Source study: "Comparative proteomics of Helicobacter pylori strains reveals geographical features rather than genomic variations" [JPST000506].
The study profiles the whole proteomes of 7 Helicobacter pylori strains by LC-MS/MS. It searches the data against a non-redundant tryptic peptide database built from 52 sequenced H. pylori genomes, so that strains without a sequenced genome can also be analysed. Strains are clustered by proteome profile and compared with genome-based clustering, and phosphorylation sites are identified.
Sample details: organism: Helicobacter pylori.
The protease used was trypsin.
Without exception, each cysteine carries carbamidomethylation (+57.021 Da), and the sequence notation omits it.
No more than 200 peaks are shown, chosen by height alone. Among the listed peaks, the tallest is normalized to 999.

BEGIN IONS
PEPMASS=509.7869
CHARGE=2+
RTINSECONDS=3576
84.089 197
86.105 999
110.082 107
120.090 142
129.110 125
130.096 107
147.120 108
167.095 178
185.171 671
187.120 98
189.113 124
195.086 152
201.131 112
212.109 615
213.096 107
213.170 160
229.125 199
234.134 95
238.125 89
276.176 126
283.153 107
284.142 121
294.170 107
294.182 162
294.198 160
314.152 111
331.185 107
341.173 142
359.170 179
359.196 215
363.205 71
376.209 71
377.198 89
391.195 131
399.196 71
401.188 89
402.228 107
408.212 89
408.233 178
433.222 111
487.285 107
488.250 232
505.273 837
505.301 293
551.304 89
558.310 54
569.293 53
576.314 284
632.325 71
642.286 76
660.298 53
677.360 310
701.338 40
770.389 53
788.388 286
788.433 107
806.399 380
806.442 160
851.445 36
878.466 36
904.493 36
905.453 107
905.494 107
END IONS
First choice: IVETAPNFK
Match confidence: almost certain, 99%
Formula: C47H75N11O14
Theoretical neutral mass: 1017.5495 Da
Precursor mass error: +9.6 ppm
Protein match: Elongation factor P (efp, P56004)
Organism: Helicobacter pylori
Order not shown by the fragments: P6-N7, F8-K9
Explained peaks:
294.182 y2
359.170 internal PNF
391.195 y3-NH3
488.250 y4-NH3
505.273 y4
576.314 y5
677.360 y6
788.388 y7-H2O
806.399 y7
905.453 y8